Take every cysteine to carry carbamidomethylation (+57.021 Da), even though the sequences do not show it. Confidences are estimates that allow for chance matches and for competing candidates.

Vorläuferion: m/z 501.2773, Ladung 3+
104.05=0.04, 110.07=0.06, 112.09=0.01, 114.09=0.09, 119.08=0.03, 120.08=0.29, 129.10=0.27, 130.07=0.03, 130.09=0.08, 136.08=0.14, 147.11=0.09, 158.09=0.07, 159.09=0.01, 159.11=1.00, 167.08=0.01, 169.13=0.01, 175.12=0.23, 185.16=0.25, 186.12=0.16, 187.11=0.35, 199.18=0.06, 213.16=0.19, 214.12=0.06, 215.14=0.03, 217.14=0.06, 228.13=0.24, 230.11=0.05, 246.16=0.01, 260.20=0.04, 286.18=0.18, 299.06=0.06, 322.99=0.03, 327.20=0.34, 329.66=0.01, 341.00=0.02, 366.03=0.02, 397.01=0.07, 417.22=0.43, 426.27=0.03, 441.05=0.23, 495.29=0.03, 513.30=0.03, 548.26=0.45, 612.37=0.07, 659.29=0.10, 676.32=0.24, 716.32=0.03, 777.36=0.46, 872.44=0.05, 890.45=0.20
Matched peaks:
104.05	immonium M
112.09	immonium R-NH3
158.09	y1-NH3+
159.11	a2+
175.12	y1+
185.16	int. VL-CO
186.12	int. NV-CO
187.11	b2+
213.16	int. VL
214.12	int. NV
215.14	int. LT
228.13	int. LN
230.11	int. TQ
246.16	y2+
286.18	b3+
327.20	int. VLN
417.22	y4+
426.27	int. VVLN
513.30	b5+
548.26	y5+
612.37	b6+
659.29	y6-NH3+
676.32	y6+
777.36	y7+
872.44	y8-H2O+
890.45	y8+
Candidate sequences:
- SVVLNVLTQMGNAR (almost certain, 99%)
Modifications: none
Calculated mass: 1500.8082 Da
Error: +1.2 ppm
Share of listed intensity explained: 75%
Bonds covered: 10 of 13
Residues whose order the peaks leave open: S1-V2, L4-N5, G11-N12

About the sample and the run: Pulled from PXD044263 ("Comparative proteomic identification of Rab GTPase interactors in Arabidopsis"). Origin (species): Arabidopsis thaliana. Digestion protease: trypsin. Data acquired on Q Exactive.